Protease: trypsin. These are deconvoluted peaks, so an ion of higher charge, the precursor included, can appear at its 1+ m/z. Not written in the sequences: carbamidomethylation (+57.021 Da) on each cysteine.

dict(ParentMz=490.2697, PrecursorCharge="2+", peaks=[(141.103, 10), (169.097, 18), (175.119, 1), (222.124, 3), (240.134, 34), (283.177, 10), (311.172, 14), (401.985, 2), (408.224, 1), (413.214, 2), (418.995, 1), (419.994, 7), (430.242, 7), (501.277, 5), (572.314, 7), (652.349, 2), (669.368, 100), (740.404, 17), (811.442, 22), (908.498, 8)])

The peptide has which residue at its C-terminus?
Residue: arginine (R).

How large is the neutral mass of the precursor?
978.525 Da, found by subtracting 1.00728 from the m/z and multiplying the difference by 2.

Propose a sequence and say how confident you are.
APAAPAAPASR
Probability correct: 99%
Could also be: nothing close

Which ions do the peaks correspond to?
a2 at 141.103, b2 at 169.097, y1 at 175.119, b3-H2O at 222.124, b3 at 240.134, a4 at 283.177, b4 at 311.172, b5 at 408.224, y4-NH3 at 413.214, y4 at 430.242, y5 at 501.277, y6 at 572.314, y7 at 669.368, y8 at 740.404, y9 at 811.442, y10 at 908.498

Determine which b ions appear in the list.
b2, b3, b4 and b5.

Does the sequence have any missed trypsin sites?
Missed sites: 0.